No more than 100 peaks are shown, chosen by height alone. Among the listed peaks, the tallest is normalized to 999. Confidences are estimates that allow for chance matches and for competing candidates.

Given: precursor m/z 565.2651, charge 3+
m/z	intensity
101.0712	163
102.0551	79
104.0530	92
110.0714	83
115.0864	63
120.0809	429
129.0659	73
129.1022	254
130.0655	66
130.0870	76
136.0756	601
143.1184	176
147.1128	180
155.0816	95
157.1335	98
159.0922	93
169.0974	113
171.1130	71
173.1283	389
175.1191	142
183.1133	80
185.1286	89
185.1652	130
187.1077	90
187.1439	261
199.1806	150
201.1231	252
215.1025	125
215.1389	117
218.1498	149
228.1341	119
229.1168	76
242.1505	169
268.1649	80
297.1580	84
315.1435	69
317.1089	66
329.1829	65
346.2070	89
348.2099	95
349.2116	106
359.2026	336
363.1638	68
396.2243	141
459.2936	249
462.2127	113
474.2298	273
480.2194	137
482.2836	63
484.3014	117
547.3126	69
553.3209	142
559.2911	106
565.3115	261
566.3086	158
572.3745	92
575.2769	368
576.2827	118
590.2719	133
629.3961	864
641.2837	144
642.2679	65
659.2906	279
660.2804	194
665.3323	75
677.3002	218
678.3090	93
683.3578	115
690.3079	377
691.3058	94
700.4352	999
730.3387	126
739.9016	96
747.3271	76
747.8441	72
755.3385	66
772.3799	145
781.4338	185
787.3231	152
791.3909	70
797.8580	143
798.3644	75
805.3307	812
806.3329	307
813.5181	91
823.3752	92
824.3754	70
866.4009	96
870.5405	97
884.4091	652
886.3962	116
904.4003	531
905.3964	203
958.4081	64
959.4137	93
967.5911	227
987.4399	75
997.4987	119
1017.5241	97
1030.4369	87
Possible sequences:
  QWFQSIVDDTDSPR (firm)
Intensity explained: 34%
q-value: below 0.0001
Neutral mass: 1692.773 Da
Order not shown by the fragments: Q1-W2, S12-P13
Assignments: 101.0712: a1 | 120.0809: imm(F) | 159.0922: imm(W) | 175.1191: y1 | 315.1435: b2 | 329.1829: internal QSI | 359.2026: y3 | 363.1638: internal FQS | 462.2127: b3 | 474.2298: y4 | 575.2769: y5 | 576.2827: y5 M+1 | 590.2719: b4 | 659.2906: b5-H2O | 660.2804: b5-NH3 | 677.3002: b5 | 678.3090: b5 M+1 | 690.3079: y6 | 691.3058: y6 M+1 | 772.3799: b6-H2O | 787.3231: y7-H2O | 805.3307: y7 | 806.3329: y7 M+1 | 886.3962: y8-H2O | 904.4003: y8 | 905.3964: y8 M+1

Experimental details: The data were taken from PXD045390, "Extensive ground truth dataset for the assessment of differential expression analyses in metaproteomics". Digestion: trypsin. Spectra were acquired by HCD fragmentation; the instrument was Orbitrap Exploris 480.